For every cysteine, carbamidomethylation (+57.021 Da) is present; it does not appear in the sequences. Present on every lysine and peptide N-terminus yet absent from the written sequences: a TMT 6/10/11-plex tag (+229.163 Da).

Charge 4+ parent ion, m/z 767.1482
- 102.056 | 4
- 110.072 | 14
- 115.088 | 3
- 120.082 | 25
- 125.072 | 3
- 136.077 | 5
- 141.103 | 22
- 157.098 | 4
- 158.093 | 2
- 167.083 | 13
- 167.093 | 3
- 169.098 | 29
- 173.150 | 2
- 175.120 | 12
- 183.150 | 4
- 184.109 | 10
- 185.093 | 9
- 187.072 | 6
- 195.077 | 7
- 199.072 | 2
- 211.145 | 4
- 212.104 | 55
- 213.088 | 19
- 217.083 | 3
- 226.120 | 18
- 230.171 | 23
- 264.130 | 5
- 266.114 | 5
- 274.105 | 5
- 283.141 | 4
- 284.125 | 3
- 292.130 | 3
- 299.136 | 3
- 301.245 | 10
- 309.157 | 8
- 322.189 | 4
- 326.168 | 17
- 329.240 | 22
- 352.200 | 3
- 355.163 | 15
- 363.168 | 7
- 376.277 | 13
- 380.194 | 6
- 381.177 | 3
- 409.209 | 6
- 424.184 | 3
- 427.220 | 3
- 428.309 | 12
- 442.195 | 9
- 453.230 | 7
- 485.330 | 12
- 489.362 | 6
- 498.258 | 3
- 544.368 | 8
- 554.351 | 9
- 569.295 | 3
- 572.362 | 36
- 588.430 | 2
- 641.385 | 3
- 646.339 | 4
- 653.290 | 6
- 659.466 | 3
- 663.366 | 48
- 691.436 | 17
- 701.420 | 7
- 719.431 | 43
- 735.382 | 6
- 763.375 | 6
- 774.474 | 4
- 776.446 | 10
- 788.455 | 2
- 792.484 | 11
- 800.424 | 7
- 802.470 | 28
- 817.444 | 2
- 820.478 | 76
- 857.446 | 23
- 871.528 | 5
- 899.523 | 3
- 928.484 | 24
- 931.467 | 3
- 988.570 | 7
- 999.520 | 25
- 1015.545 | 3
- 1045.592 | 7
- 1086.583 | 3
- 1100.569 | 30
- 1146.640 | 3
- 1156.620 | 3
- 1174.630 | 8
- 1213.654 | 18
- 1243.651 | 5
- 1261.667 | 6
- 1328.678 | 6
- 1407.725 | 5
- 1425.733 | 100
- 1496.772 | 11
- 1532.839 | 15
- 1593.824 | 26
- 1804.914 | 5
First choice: VVGSFTPAGESPNPAPDLTAAGHPIMFR, very strong, 99%
Formula: C135[13C]4H214N35[15N]O40S | Intensity explained: 86% | Bonds covered: 24 of 27 | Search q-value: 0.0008 | Neutral mass: 3064.564 Da | Order taken from the database: P7-A8, P12-N13, P24-I25
Marked peaks: 102.056 -> immonium E | 110.072 -> immonium H | 120.082 -> immonium F | 141.103 -> int PA-CO | 157.098 -> int VG | 158.093 -> y1-NH3 | 167.083 -> int SP-H2O | 169.098 -> int PA | 175.120 -> y1 | 183.150 -> int PI-CO | 184.109 -> int PN-CO | 185.093 -> int SP | 187.072 -> int GE | 199.072 -> int ES-H2O | 211.145 -> int PI | 212.104 -> int PN | 213.088 -> int PD | 217.083 -> int ES | 226.120 -> int PAG | 230.171 -> cleaved tag | 274.105 -> int GES | 283.141 -> int NPA | 284.125 -> int APD | 292.130 -> int GSF | 299.136 -> int SPN | 301.245 -> a1 | 309.157 -> int PNP | 322.189 -> y2 | 329.240 -> b1 | 355.163 -> int PAGE | 380.194 -> int PNPA | 381.177 -> int PAPD | 427.220 -> int PDLT | 428.309 -> b2 | 442.195 -> int PAGES | 453.230 -> y3 | 485.330 -> b3 | 498.258 -> int PDLTA | 544.368 -> a4 | 554.351 -> b4-H2O | 569.295 -> int PDLTAA | 572.362 -> b4 | 646.339 -> y5-NH3 | 663.366 -> y5 | 691.436 -> a5 | 701.420 -> b5-H2O | 719.431 -> b5 | 792.484 -> a6 | 800.424 -> y6 | 802.470 -> b6-H2O | 820.478 -> b6 | 857.446 -> y7 | 899.523 -> b7-H2O | 928.484 -> y8 | 988.570 -> b8 | 999.520 -> y9 | 1045.592 -> b9 | 1100.569 -> y10 | 1146.640 -> a10 | 1156.620 -> b10-H2O | 1174.630 -> b10 | 1213.654 -> y11 | 1243.651 -> b11-H2O | 1261.667 -> b11 | 1328.678 -> y12 | 1407.725 -> y13-H2O | 1425.733 -> y13 | 1496.772 -> y14 | 1593.824 -> y15 | 1804.914 -> y17

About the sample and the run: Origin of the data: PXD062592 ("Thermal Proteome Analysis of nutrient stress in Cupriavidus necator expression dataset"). Sampled organism(s): Cupriavidus necator H16. The proteins were cleaved with trypsin. Spectra from Q Exactive. Multiply charged fragments may be listed at their singly charged m/z, since the data were charge-deconvoluted.